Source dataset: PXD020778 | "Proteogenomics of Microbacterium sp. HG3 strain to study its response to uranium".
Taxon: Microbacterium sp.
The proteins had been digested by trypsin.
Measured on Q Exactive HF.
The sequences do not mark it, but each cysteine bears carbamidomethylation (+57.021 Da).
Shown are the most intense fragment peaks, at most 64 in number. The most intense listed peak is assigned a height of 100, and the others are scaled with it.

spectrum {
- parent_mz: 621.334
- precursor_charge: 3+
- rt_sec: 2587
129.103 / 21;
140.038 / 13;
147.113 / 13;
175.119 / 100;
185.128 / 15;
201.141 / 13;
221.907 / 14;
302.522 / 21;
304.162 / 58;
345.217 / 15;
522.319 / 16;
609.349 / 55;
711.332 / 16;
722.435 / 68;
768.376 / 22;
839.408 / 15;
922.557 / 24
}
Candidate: ARDEPAAGATSLLSPHLR
Confidence: good, 90%
Modifications: none; Explained intensity: 63%; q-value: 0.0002; Precursor neutral mass: 1860.980 Da; Stretches of unproven order: A1-A7, S11-L12, P15-L17
Peak annotations: 175.119: y1; 522.319: y4; 609.349: y5; 711.332: b7; 722.435: y6; 768.376: b8; 839.408: b9; 922.557: y8